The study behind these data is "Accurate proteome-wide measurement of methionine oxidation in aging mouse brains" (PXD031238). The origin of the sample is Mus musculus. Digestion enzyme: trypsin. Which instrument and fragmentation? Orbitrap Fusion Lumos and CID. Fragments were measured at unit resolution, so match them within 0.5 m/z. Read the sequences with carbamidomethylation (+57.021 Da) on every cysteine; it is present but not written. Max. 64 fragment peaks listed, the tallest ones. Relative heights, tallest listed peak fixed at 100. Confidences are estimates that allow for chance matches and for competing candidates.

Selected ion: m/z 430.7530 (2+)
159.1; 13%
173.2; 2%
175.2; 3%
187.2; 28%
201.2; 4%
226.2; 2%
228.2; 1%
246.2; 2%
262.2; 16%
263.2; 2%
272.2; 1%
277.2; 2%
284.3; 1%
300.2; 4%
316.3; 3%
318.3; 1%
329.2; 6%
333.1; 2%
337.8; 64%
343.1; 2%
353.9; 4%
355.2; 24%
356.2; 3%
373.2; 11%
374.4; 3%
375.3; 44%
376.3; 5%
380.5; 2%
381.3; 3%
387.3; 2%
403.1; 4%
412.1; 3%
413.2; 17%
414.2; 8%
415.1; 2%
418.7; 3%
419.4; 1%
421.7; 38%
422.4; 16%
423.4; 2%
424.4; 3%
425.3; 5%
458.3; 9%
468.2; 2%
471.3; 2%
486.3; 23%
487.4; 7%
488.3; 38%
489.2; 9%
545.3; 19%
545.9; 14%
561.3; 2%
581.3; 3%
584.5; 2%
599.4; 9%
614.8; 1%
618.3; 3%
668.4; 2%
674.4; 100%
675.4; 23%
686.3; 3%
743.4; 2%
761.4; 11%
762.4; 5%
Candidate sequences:
#1 VSWIISR: high, 99%
Mods: none | Precursor mass error: -0.2 ppm | Share of listed intensity explained: 73% | Bond coverage: 6 of 6 | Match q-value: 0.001 | Measured neutral mass: 859.491 Da
Assignments:
- 175.2: y1
- 187.2: b2
- 262.2: y2
- 337.8: y5++
- 355.2: b3-H2O
- 373.2: b3
- 374.4: b3 isotope
- 375.3: y3
- 376.3: y3 isotope
- 381.3: y6++
- 421.7: prec-H2O++
- 458.3: a4
- 486.3: b4
- 487.4: b4 isotope
- 488.3: y4
- 489.2: y4 isotope
- 581.3: b5-H2O
- 599.4: b5
- 674.4: y5
- 675.4: y5 isotope
- 686.3: b6
- 761.4: y6
- 762.4: y6 isotope